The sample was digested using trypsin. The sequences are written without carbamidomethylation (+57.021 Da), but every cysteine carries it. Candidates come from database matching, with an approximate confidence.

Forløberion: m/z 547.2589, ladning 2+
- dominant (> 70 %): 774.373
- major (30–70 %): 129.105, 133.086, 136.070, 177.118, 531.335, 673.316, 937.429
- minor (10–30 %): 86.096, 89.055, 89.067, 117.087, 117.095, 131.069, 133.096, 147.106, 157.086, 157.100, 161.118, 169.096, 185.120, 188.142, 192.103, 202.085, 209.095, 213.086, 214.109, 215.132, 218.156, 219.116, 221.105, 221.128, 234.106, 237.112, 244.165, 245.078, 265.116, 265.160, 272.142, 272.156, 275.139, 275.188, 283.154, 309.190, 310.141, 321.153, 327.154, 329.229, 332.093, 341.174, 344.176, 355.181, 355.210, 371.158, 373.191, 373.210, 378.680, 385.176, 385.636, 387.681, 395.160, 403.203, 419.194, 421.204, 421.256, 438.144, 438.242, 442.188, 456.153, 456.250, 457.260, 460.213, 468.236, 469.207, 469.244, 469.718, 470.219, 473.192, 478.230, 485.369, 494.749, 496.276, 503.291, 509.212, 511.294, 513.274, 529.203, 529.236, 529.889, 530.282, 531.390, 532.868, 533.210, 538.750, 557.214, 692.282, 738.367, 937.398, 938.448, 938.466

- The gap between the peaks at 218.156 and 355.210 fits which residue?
  Observed difference: 137.054. Matching residue: histidine (H). Residue mass: 137.059.

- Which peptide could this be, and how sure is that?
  {"GVYTCGTHAK": "secure, 99%"}

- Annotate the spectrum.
  - a2, 129.105
- b2, 157.100
- y2, 218.156
- y3, 355.210
- y7-H2O^2, 378.680
- y7^2, 387.681
- b4-H2O, 403.203
- b4, 421.204
- y4-H2O, 438.242
- y4, 456.250
- y4+i, 457.260
- y8-H2O^2, 460.213
- y8^2, 469.207
- y5, 513.274
- precursor-NH3^2, 538.750
- y6, 673.316
- y7, 774.373
- y8, 937.429